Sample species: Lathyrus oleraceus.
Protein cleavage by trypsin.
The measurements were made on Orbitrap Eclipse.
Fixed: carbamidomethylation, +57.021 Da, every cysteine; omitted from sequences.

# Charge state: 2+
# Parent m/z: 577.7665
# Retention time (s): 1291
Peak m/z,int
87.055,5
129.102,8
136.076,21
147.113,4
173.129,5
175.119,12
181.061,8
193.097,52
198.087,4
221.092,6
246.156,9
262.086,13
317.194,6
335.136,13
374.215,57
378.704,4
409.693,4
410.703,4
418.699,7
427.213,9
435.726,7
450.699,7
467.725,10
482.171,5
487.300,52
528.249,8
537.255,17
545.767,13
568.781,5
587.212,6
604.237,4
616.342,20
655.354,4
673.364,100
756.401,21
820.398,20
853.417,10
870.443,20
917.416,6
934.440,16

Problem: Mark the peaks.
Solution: 175.119 (y1 +R) | 246.156 (y2 +A) | 317.194 (y3 +A) | 374.215 (y4 +G) | 487.300 (y5 +I) | 616.342 (y6 +E) | 673.364 (y7 +G) | 820.398 (y8 +M[+15.9949]) | 410.703 (y8++) | 934.440 (y9 +N) | 467.725 (y9++) | 221.092 (b2 +GY) | 335.136 (b3 +N) | 482.171 (b4 +M[+15.9949]) | 655.354 (y7-H2O) | 756.401 (y8-CH4SO) | 378.704 (y8-CH4SO++) | 870.443 (y9-CH4SO) | 917.416 (y9-NH3) | 435.726 (y9-CH4SO++) | 604.237 (b6-CH4SO) | 193.097 (a2) | 545.767 (parent-CH4SO++) | 262.086 (internal-NM[+15.9949]) | 87.055 (immonium N) | 136.076 (immonium Y)

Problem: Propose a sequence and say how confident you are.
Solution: GYNM[+15.9949]GEIGAAR (very high)

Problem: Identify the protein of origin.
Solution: Protein TOC75, chloroplastic (TOC75, Q43715, Pisum sativum), residues 716 to 726 (other genes whose proteins hold it: 1).